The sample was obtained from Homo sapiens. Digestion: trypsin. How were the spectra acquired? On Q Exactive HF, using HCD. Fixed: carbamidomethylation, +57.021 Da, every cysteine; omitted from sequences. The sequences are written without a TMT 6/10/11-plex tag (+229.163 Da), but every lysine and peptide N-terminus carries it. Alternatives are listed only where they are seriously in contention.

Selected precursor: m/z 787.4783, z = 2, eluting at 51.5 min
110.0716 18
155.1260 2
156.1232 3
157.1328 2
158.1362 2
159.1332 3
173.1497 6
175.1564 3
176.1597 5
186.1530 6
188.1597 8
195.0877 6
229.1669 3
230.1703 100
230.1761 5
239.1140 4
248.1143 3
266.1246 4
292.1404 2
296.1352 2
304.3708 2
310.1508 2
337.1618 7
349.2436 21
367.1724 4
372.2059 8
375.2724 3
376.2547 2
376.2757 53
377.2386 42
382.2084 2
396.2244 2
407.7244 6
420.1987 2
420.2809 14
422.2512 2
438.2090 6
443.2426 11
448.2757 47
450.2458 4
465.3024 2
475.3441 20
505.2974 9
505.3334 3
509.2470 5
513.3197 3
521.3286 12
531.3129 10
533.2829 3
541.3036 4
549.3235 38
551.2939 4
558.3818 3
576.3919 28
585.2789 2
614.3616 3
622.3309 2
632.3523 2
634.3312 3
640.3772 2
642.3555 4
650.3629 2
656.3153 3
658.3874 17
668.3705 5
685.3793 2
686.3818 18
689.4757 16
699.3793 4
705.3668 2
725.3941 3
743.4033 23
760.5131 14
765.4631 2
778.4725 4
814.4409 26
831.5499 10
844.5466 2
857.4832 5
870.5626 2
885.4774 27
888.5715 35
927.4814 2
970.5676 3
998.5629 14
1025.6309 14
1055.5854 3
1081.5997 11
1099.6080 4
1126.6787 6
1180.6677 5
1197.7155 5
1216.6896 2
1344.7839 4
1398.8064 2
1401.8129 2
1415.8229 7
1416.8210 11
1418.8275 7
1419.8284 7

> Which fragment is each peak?
immonium H at 110.0716; internal HG at 195.0877; whole tag at 230.1703; internal TH at 239.1140; internal HGA at 266.1246; internal ATH-H2O at 292.1404; internal THG at 296.1352; internal ATH at 310.1508; internal HGAA at 337.1618; a1 at 349.2436; internal ATHG at 367.1724; b5 2+ at 372.2059; y1 at 376.2757; b1 at 377.2386; b6 2+ at 407.7244; a2 at 420.2809; b7 2+ at 443.2426; b2 at 448.2757; y2 at 475.3441; y8 2+ at 513.3197; a3 at 521.3286; b3-H2O at 531.3129; b9-H2O 2+ at 541.3036; b3 at 549.3235; y3-H2O at 558.3818; y3 at 576.3919; a4 at 658.3874; b4-H2O at 668.3705; b4 at 686.3818; y4 at 689.4757; b5-H2O at 725.3941; b5 at 743.4033; y5 at 760.5131; precursor-H2O 2+ at 778.4725; b6 at 814.4409; y6 at 831.5499; a7 at 857.4832; y7-H2O at 870.5626; b7 at 885.4774; y7 at 888.5715; a8 at 970.5676; b8 at 998.5629; y8 at 1025.6309; b9-H2O at 1081.5997; b9 at 1099.6080; y9 at 1126.6787; b10-H2O at 1180.6677; y10 at 1197.7155

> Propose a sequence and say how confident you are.
FATHGAALTVK
Confidence: very strong